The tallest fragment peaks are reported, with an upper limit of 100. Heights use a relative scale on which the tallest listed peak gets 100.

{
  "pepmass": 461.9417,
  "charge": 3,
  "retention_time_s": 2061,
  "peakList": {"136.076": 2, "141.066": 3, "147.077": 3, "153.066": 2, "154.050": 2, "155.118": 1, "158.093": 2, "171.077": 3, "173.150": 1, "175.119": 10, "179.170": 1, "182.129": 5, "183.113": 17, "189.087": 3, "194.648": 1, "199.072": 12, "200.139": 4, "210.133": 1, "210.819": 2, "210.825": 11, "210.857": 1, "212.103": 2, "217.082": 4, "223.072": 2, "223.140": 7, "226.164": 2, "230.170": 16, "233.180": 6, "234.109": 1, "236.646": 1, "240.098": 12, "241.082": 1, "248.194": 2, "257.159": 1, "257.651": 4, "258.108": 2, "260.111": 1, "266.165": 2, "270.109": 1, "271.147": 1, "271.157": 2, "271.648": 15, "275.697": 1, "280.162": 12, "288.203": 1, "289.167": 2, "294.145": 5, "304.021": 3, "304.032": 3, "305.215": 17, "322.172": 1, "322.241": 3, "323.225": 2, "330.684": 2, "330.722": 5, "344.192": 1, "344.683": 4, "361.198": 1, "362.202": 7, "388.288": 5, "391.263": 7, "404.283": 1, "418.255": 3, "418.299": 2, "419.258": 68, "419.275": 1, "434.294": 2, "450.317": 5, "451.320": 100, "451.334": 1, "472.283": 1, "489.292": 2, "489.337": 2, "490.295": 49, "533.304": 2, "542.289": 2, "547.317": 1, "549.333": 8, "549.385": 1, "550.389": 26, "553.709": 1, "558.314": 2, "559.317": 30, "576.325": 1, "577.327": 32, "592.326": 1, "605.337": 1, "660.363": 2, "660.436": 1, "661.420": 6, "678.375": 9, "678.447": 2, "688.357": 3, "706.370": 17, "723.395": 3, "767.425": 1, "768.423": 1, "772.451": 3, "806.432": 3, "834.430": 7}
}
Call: (tmtpro)-NASEQVK(tmtpro) (0.99)
Elemental formula: C47[13C]14H104N12[15N]4O19
Precursor error: +1.3 ppm
Share of listed intensity explained: 64%
Backbone bonds with an ion: 6 of 6
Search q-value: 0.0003
From protein: Ketohexokinase (Khk, Q02974)
Neutral mass: 1382.803 Da
Marked peaks:
ion	m/z
y1	451.320
b1	419.258
b2	490.295
b3	577.327
b3-H2O	559.317
y2	550.389
b4	706.370
intact tag	305.215
int(SE-H2O)	199.072
int(EQ-H2O)	240.098
a4	678.375
a3	549.333
a1	391.263
b5	834.430
y3-NH3	661.420
int(SE)	217.082
b4-H2O	688.357
a5	806.432
int(SE-CO)	189.087
y3	678.447
y1 2+	226.164
y1-NH3	434.294
int(EQ)	258.108
b2-H2O	472.283
y3-H2O	660.436
y2 2+	275.697

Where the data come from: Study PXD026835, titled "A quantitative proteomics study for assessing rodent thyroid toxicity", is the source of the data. In terms of species, the sample is from Rattus norvegicus. Tissue lysed in RIPA buffer with inhibitors; SP3 digestion with trypsin; TMTpro 16-plex labelling; two fractions; nano-LC (UltiMate 3000, NanoMate ESI) on Q Exactive HF, top-15 data-dependent acquisition. Sample conditions: strain: Wistar (RjHan:WI), male; material: liver; fraction: 1. The protease used was trypsin. MS/MS on Q Exactive HF, fragmentation by HCD.